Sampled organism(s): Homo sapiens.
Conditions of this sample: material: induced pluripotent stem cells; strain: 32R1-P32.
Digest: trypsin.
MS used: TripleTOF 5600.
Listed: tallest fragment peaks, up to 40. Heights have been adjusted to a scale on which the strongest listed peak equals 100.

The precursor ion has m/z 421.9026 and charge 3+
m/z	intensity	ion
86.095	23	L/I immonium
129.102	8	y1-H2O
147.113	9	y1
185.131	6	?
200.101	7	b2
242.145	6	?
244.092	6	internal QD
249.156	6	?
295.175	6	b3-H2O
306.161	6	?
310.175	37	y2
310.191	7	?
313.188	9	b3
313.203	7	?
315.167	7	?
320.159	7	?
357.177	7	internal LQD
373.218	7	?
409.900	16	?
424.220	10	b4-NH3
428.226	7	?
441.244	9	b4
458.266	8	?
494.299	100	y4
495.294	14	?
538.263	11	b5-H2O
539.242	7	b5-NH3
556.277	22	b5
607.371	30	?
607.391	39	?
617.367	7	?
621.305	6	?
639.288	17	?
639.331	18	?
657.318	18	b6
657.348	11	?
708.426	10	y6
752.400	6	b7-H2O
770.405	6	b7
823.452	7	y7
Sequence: QALQDTLALYK
Estimated probability: 0.99
Mods: none
Backbone bonds with an ion: 8 of 10
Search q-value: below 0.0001
Protein match: Spectrin beta chain, non-erythrocytic 1 (SPTBN1, Q01082)
Residues: 843-853
Species: Homo sapiens
Neutral mass: 1262.686 Da
Order not shown by the fragments: Q1-A2, A8-L9